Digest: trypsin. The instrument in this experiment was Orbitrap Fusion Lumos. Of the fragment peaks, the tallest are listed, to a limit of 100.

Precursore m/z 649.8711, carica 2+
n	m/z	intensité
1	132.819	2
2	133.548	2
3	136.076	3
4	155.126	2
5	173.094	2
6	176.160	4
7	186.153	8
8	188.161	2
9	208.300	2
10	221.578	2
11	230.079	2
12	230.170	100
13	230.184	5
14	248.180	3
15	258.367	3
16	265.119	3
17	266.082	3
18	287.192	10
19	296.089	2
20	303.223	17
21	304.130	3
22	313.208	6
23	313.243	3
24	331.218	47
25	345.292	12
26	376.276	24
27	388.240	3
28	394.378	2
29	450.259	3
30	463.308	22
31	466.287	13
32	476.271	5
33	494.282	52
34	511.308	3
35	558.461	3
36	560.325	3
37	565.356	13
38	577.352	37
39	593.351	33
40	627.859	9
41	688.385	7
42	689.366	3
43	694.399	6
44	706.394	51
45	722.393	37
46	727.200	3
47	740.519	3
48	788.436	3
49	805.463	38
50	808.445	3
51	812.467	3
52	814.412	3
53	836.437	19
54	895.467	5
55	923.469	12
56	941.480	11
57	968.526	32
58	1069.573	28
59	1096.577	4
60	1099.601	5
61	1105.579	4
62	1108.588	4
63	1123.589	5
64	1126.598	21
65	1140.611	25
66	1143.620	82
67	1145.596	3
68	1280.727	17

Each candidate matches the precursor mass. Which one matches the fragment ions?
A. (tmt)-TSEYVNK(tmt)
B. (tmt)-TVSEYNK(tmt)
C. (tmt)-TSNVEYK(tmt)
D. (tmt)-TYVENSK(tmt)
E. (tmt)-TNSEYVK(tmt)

Answer: D
Ion types: b and y; matched: 4 for A, 4 for B, 4 for C, 12 for D and 4 for E.

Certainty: 99%
Annotation:
Imm-Y: 136.076
intact tag: 230.170
a1: 303.223
b1: 331.218
y1: 376.276
y2: 463.308
a2: 466.287
b2-H2O: 476.271
b2: 494.282
y3-NH3: 560.325
a3: 565.356
y3: 577.352
b3: 593.351
y4-H2O: 688.385
y4-NH3: 689.366
a4: 694.399
y4: 706.394
b4: 722.393
y5-NH3: 788.436
y5: 805.463
a5: 808.445
b5: 836.437
b6: 923.469
y6: 968.526